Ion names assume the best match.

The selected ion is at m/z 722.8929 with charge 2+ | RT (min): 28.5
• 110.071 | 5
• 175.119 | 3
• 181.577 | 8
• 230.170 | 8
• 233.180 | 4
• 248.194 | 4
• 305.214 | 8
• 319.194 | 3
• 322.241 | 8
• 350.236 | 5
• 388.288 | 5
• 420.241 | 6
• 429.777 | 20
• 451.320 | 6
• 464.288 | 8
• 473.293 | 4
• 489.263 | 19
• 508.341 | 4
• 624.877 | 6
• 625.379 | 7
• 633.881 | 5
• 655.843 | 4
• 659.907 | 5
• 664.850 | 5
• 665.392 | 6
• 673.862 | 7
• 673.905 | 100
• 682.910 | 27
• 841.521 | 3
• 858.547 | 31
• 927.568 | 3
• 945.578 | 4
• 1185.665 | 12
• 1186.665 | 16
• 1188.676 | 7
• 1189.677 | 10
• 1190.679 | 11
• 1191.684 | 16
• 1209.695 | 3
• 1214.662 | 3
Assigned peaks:
- y(1) +K(tmtpro), 451.320
- y(2) +G, 508.341
- y(5) +PPR, 858.547
- y(5)++, 429.777
- b(1) +(tmtpro)-D, 420.241
- y(5)-NH3, 841.521
- y(6)-H3PO4, 927.568
- y(6)-H3PO4++, 464.288
- b(2)-H3PO4, 489.263
- p-H3PO4++, 673.905
- tag ion, 305.214
Candidate: (tmtpro)-DS(ph)PPRGK(tmtpro) [high]
Chemical formula: C47[13C]14H104N13[15N]4O20P
Precursor mass error: -1.4 ppm
Share of listed intensity explained: 50%
Backbone bonds with an ion: 4 of 6
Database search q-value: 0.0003
Protein: E3 ubiquitin-protein ligase RBBP6 (Rbbp6, P97868)
Measured neutral mass: 1443.771 Da
Order not fixed by the main ion series: P3-R5

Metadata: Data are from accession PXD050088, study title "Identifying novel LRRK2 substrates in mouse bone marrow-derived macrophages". The sample derives from Mus musculus. Recorded for this sample: material: bone marrow-derived macrophages. Protease used: trypsin. Spectra from Orbitrap Eclipse, fragmentation method HCD.